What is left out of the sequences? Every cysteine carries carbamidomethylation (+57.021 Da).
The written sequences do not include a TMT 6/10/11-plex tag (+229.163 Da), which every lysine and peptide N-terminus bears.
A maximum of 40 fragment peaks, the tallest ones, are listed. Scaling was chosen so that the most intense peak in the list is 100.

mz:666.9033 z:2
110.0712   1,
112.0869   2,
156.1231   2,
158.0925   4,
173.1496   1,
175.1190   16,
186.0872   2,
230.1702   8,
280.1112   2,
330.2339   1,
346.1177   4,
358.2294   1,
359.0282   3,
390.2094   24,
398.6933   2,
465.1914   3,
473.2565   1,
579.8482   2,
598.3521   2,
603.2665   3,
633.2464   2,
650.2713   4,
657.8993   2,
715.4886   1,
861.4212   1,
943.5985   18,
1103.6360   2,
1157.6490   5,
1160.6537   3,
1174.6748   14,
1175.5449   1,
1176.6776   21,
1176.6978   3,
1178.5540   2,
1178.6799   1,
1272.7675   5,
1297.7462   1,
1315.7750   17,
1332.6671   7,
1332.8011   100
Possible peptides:
1. QKLDSQR (0.70)
2. QKIDGTGR (0.10)
More than one peptide fits the precursor and some of the fragments.
Annotation, assuming the first: 112.0869 Imm-R-17, 158.0925 y1-17, 175.1190 y1, 230.1702 tag ion, 330.2339 a1, 358.2294 b1, 390.2094 y3, 579.8482 b6^2, 657.8993 precursor-18^2, 715.4886 b2, 943.5985 b4, 1332.8011 precursor

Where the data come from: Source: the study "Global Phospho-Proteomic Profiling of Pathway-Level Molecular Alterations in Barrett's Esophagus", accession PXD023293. The sample was taken from Homo sapiens. Sample details: material: esophageal biopsy; multiplexed: Barrett's esophagus, paired adjacent normal and non-Barrett's control biopsies. Protease used: trypsin. Instrument used: Q Exactive HF-X. Fragments with a clear isotope pattern were recalculated as singly charged ions.